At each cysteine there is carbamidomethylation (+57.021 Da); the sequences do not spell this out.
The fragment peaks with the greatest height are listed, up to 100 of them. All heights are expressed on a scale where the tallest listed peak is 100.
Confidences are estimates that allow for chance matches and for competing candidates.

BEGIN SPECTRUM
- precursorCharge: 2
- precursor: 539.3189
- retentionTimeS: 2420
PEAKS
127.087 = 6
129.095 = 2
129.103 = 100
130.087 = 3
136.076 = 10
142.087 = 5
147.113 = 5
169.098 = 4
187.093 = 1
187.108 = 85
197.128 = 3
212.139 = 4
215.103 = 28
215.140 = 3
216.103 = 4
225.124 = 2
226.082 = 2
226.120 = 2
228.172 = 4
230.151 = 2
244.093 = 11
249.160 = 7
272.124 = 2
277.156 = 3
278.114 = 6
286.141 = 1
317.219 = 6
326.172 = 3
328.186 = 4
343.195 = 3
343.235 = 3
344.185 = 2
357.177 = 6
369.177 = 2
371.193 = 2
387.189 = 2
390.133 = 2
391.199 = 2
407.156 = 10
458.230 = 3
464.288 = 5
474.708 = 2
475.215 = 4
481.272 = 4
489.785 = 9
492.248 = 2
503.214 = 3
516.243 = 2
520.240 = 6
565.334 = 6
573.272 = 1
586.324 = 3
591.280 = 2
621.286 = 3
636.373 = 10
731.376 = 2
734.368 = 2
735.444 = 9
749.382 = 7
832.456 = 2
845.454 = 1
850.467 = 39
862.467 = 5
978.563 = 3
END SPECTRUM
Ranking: {"VKDVATFGLK": 0.99}
Modifications: none; Formula: C50H84N12O14; Backbone bonds with an ion: 8 of 9; Species: Clostridioides difficile; Neutral mass: 1076.623 Da; Order not fixed by the main ion series: G8-L9
Explained peaks:
mz,ion
129.103,y1-H2O
130.087,y1-NH3
147.113,y1
228.172,b2
286.141,internal DVA
317.219,y3
326.172,b3-NH3
343.195,b3
387.189,internal DVAT
464.288,y4
481.272,y9-NH3²⁺
489.785,y9²⁺
565.334,y5
636.373,y6
735.444,y7
832.456,y8-H2O
850.467,y8
978.563,y9

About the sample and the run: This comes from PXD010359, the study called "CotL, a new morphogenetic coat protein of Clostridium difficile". Sample from Clostridioides difficile 630. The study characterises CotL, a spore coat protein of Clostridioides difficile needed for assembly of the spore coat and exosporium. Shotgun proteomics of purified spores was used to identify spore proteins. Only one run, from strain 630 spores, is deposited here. Sample conditions: strain: 630; material: spores; extract: total spore proteins, urea 8 M. The proteins underwent trypsin digestion. How were the spectra acquired? On Q Exactive HF, using HCD.